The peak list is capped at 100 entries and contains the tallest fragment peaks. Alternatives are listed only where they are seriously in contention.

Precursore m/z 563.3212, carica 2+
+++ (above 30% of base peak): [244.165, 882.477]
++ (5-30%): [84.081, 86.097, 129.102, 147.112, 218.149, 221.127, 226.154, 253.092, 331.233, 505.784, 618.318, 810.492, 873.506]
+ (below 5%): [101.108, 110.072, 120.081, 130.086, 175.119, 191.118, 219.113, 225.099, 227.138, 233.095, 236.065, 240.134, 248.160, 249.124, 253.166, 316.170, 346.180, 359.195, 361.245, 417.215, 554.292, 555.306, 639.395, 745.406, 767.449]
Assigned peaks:
- y1 +K, 147.112
- y2 +P, 244.165
- y3 +D, 359.195
- b5, 639.395
- b6 +Q, 767.449
- b7 +D, 882.477
- y1-H2O, 129.102
- y1-NH3, 130.086
- y2-H2O, 226.154
- y2-NH3, 227.138
- b2-NH3, 253.166
- immonium K-NH3, 84.081
- immonium L/I, 86.097
- immonium K, 101.108
Possible identities:
#1 IRQQLQDPK (98%)
Mods: none | Formula: C48H84N16O15 | Calculated monoisotopic mass: 1124.6302 Da | Intensity explained: 73% | Measured neutral mass: 1124.628 Da | Residues the ladder does not order: I1-L5

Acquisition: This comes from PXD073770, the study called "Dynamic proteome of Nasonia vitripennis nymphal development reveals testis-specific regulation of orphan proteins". The sample was sourced from Nasonia vitripennis. Enzyme: trypsin. The peptides were measured on Q Exactive HF.